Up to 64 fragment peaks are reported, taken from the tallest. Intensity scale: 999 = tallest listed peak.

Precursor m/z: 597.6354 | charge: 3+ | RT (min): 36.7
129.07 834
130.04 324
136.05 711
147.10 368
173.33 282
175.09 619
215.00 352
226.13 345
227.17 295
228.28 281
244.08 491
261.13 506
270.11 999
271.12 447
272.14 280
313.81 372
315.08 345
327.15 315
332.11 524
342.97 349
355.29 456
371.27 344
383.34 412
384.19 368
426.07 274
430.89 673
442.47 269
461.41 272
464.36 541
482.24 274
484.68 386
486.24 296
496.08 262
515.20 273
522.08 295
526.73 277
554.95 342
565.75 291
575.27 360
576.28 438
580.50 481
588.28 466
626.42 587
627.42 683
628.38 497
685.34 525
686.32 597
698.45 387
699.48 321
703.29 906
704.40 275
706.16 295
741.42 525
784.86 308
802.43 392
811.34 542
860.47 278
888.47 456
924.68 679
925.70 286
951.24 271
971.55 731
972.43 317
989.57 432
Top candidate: [Formyl]-VKAHYGGFTVQNEANK
Match confidence: moderate
Precursor neutral mass: 1789.884 Da
Identified fragments:
m/z 147.10: y1
m/z 261.13: y2
m/z 332.11: y3
m/z 461.41: y4
m/z 575.27: y5
m/z 703.29: y6
m/z 802.43: y7
m/z 327.15: b3
m/z 464.36: b4
m/z 627.42: b5
m/z 342.97: b6(2+)
m/z 741.42: b7
m/z 371.27: b7(2+)
m/z 888.47: b8
m/z 989.57: b9
m/z 486.24: b9-H2O(2+)
m/z 136.05: imm Y
m/z 704.40: y6 M+1

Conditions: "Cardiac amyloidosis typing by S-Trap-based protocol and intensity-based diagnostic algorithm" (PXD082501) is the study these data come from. Species of origin: Homo sapiens. Enzyme: trypsin. The fragmentation method was HCD, and the measurements were made on Orbitrap Fusion. Fragment masses are of low resolution, good to about 0.5 m/z.